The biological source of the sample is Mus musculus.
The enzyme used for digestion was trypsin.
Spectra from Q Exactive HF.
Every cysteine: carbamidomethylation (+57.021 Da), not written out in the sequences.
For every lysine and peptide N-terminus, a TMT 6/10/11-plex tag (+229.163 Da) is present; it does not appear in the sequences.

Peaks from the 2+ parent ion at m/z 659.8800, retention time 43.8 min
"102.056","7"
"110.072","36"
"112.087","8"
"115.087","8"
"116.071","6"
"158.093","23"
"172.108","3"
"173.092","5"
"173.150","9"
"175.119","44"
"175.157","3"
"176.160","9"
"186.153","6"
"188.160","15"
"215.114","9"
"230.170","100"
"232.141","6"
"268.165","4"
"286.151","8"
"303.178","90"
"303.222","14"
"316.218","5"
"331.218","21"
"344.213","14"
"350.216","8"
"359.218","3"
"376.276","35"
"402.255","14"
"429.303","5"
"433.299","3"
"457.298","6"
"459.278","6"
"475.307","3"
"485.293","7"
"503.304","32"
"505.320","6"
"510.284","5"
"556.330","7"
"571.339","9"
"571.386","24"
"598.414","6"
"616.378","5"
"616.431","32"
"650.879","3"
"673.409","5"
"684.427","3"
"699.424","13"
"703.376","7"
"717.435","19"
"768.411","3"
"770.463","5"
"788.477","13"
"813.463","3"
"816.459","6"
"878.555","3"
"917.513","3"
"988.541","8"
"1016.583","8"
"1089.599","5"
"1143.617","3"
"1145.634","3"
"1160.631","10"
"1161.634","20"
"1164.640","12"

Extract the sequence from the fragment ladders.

The neutral mass is 1317.745 Da for the 2+ precursor at m/z 659.8800.

We read the y series from the C-terminus, starting from water plus a proton (19.018):
y1 175.119: +156.101 = R
y2 232.141: +57.022 = G
y3 303.178: +71.037 = A
y 703.376: +400.198 = a stretch that the mass alone does not identify
y 816.459: +113.083 = L/I
y 917.513: +101.054 = T
y 988.541: +71.028 = A
What remains between the final y ion and the whole peptide (MH+)? 330.21 = T with the terminal +229.16

The b series goes from the N-terminus, and its starting value is a proton (1.007):
b1 331.218: +330.211 = T with the terminal +229.16
b2 402.255: +71.037 = A
b3 503.304: +101.049 = T
b5 717.435: +214.131 = a gap consistent with L/I + T
b6 788.477: +71.042 = A
b8 1016.583: +228.106 = a gap consistent with D + L/I, or E + V, or M + P
Interval from the last b ion to the full peptide (MH+ less H2O): 284.16 = a gap consistent with Q + R

Between the cleavages of b 717.435 and y 703.376, by the precursor mass: 101.05 = T

Partial sequence: TATLTA[228.106 Da]AGR. Each L may be isoleucine.

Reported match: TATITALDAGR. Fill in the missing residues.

LD accounts for the 228.106 gap (calc. 228.111).
Total: 1317.746 Da calculated, 1317.745 Da from the precursor.

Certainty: secure
Identified fragments: 230.17 cleaved tag, 303.18 y3+, 175.12 y1+, 503.30 b3+, 158.09 y1-NH3+, 331.22 b1+, 717.44 b5+, 402.26 b2+, 303.22 a1+, 788.48 b6+, 699.42 b5-H2O+, 215.11 y2-NH3+, 988.54 y10+, 1016.58 b8+, 112.09 imm(R-NH3), 286.15 y3-NH3+, 703.38 y7+, 485.29 b3-H2O+, 232.14 y2+, 816.46 y8+, 770.46 b6-H2O+, 173.09 int(AT), 475.31 a3+, 917.51 y9+, 650.88 p-H2O++